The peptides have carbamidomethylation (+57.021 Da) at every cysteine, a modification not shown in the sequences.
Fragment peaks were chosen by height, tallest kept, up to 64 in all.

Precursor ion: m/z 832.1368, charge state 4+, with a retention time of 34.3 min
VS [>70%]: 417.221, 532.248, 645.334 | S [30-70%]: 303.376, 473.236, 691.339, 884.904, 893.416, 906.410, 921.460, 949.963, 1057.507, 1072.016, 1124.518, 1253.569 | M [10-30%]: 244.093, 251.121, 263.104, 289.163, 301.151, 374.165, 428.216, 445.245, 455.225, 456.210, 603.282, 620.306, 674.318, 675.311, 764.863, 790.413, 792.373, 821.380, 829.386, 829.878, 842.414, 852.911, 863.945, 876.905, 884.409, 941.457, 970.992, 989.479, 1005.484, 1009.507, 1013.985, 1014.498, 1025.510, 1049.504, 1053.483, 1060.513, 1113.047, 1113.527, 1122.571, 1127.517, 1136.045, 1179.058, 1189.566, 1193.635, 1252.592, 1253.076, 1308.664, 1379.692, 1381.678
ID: ATSNVFAMFDQSQIQEFKEAFNM(ox)IDQNR (confidence 99%)
Modifications: oxidation on M23 | Elemental formula: C144H217N39O48S2 | Intensity explained: 69% | Cleavages seen: 22 of 27 | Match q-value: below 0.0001 | Residues the ladder does not order: A1-N4, D10-Q11, N27-R28
Annotation: y2 = 289.163 | y3 = 417.221 | y4 = 532.248 | y5 = 645.334 | y6 = 792.373 | y7 = 906.410 | y8 = 1053.483 | y9 = 1124.518 | y10 = 1253.569 | y11 = 1381.678 | y12(2+) = 764.863 | y13(2+) = 829.386 | y14(2+) = 893.416 | y15(2+) = 949.963 | y16(2+) = 1013.985 | y17(2+) = 1057.507 | y19(2+) = 1179.058 | y20(2+) = 1252.592 | b4 = 374.165 | b5 = 473.236 | b6 = 620.306 | b7 = 691.339 | y7-64 = 842.414 | y8-64 = 989.479 | y9-64 = 1060.513 | y10-64 = 1189.566 | y14-18(2+) = 884.409 | y14-17(2+) = 884.904 | y15-17(2+) = 941.457 | y16-17(2+) = 1005.484 | y17-64(2+) = 1025.510 | b5-18 = 455.225 | b5-17 = 456.210 | b6-17 = 603.282 | b7-17 = 674.318 | a5 = 445.245 | int(DQ) = 244.093 | int(FD) = 263.104 | int(SNV) = 301.151

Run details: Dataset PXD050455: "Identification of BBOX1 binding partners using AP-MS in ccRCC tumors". Sample: Homo sapiens. Experimental condition: material: cell-derived xenograft tumor; extract: HA-agarose immunoprecipitate, tryptic digest. Protease used: trypsin. Instrument used: Q Exactive HF. Fragmentation used: HCD.